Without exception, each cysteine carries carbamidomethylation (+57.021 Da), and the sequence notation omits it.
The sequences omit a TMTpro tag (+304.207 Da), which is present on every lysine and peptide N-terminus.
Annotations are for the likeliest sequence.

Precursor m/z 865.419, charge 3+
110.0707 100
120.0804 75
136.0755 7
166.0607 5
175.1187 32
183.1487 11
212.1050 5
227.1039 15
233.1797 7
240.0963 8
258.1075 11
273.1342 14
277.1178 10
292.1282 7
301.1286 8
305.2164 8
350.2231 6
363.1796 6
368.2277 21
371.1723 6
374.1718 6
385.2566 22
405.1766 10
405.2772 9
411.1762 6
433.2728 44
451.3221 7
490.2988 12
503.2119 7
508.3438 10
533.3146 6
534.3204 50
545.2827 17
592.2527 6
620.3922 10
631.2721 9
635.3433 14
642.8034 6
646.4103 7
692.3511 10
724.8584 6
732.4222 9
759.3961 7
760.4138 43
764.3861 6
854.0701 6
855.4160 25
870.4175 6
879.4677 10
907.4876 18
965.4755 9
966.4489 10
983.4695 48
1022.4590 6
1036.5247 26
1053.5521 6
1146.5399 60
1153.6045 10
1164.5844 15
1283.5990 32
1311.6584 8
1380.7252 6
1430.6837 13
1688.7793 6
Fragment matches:
175.1187  y1
385.2566  y3
545.2827  y4
692.3511  y5
855.4160  y6
983.4695  y7
1146.5399  y8
1283.5990  y9
433.2728  b1
534.3204  b2
760.4138  b4
907.4876  b5
1036.5247  b6
1164.5844  b7
1311.6584  b8
724.8584  b9^2+
870.4175  b11^2+
368.2277  y3-NH3
966.4489  y7-NH3
1022.4590  y15-NH3^2+
405.2772  a1
732.4222  a4
227.1039  PE internal
240.0963  EQ-H2O internal
258.1075  EQ internal
273.1342  HY-CO internal
277.1178  EF internal
292.1282  YQ internal
301.1286  HY internal
371.1723  CPL internal
374.1718  PEF internal
405.1766  FEQ internal
503.2119  PEFE internal
592.2527  HYQY internal
631.2721  PEFEQ internal
110.0707  immonium H
120.0804  immonium F
136.0755  immonium Y
305.2164  intact tag
Putative peptide: QTPEFEQFHYQYFCPLR - high
Mods: only the fixed ones
Formula: C115[13C]7H169N27[15N]2O32S
Calculated monoisotopic mass: 2593.2385 Da
Explained intensity: 81%
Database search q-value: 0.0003
Species: Homo sapiens
Precursor neutral mass: 2593.235 Da
Residues the ladder does not order: P3-E4, P15-L16

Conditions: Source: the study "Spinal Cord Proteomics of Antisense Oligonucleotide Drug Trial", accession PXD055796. The origin of the sample is Homo sapiens. The sample: run type: fraction series; material: spinal cord tissue; extract: high-pH reversed-phase peptide fraction; fraction: 87. Proteins were subjected to digestion with trypsin. Mass spectrometer Orbitrap Astral, fragmentation HCD.